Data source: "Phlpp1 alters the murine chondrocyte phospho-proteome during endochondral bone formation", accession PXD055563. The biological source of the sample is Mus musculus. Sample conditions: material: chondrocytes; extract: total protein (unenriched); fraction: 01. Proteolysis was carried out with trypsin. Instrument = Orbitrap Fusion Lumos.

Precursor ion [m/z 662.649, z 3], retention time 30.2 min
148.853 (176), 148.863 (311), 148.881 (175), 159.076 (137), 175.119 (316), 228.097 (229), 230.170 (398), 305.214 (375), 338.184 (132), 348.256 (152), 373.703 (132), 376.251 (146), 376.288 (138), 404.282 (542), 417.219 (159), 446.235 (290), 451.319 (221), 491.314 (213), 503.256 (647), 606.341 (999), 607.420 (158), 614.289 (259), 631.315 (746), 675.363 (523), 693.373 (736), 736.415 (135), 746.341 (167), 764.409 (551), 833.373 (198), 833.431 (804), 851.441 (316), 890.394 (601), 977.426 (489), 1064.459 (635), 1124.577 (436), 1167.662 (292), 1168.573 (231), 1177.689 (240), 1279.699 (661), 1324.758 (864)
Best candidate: [TMTpro]-VSDSASASSGSDQGPSSR - confident
PTMs: a TMTpro tag on the N-terminus | Molecular formula: C71[13C]7H129N23[15N]2O35 | Calculated mass: 1984.9258 Da | Share of listed intensity explained: 66% | Cleavages seen: 15 of 17 | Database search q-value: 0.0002 | Organism: Mus musculus | Measured neutral mass: 1984.925 Da | Residues whose order the peaks leave open: P15-S17
Fragment assignments: 175.119 is y1, 446.235 is y4, 503.256 is y5, 631.315 is y6, 746.341 is y7, 833.373 is y8, 890.394 is y9, 977.426 is y10, 1064.459 is y11, 404.282 is b1, 491.314 is b2, 606.341 is b3, 693.373 is b4, 764.409 is b5, 851.441 is b6, 614.289 is y6-NH3, 675.363 is b4-H2O, 833.431 is b6-H2O, 376.288 is a1, 736.415 is a5, 159.076 is internal SA, 305.214 is whole tag